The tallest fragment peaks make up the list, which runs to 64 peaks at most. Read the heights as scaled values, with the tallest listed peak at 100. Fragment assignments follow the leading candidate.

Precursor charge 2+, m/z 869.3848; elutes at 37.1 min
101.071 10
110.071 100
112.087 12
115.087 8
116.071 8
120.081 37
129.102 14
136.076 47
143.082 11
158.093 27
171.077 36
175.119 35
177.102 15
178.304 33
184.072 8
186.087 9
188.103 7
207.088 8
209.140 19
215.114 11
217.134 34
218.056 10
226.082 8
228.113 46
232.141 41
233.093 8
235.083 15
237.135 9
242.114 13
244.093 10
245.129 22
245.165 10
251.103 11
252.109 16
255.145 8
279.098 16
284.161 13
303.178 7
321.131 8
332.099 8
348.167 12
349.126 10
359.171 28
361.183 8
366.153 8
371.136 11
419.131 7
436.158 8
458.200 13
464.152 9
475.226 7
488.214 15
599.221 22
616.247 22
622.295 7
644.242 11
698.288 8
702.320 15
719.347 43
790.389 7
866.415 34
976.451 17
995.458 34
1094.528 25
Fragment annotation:
175.12	y1+ +R
232.14	y2+ +G
361.18	y3+ +E
475.23	y4+ +N
622.30	y5+ +F
719.35	y6+ +P
866.42	y7+ +F
995.46	y8+ +E
1094.53	y9+ +V
279.10	b2+ +YD
644.24	b5+ +NNH
158.09	y1-NH3+
215.11	y2-NH3+
458.20	y4-NH3+
702.32	y6-NH3+
251.10	a2+
616.25	a5+
209.14	internal-HV-CO
217.13	internal-FP-CO
226.08	internal-NE-H2O
237.14	internal-HV
244.09	internal-NE
245.13	internal-FP
252.11	internal-NH
359.17	internal-PFN
366.15	internal-NNH
488.21	internal-PFNE
110.07	immonium H
112.09	immonium R-NH3
120.08	immonium F
136.08	immonium Y
Peptide call: YDNNHVEFPFNEGR (prob. 0.99)
Monoisotopic mass: 1736.7543 Da
Share of listed intensity explained: 63%
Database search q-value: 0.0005

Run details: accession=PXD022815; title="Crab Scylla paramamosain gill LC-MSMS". The sample was obtained from Scylla paramamosain. The peptides result from digestion with trypsin. For these measurements the instrument was Orbitrap Fusion Lumos and fragmentation was done by HCD.